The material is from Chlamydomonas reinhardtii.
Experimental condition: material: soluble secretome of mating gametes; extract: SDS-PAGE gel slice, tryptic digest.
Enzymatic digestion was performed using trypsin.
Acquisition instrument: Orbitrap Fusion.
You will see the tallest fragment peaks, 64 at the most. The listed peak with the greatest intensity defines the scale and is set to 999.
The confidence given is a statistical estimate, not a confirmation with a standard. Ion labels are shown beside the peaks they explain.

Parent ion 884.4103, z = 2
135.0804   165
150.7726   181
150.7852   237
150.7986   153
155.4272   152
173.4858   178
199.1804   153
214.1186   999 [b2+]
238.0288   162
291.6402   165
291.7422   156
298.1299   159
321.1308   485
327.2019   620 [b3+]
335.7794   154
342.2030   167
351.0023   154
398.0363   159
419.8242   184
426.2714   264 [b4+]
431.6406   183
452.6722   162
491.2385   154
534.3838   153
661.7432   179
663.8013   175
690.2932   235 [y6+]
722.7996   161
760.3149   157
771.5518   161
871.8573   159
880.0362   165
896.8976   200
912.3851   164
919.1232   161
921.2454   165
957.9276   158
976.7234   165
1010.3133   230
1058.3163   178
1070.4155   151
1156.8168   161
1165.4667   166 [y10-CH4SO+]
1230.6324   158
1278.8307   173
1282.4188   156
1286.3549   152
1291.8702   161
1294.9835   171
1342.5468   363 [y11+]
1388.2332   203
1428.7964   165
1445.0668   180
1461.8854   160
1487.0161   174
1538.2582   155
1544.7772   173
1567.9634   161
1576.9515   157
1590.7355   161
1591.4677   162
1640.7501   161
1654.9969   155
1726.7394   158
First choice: VNIVINYDM(+15.99)PESDDK (good, 90%)
Mods: oxidation on M9
Chemical formula: C75H118N18O29S
Calculated monoisotopic mass: 1766.8033 Da
Error: +1.6 ppm
Backbone bonds with an ion: 4 of 14
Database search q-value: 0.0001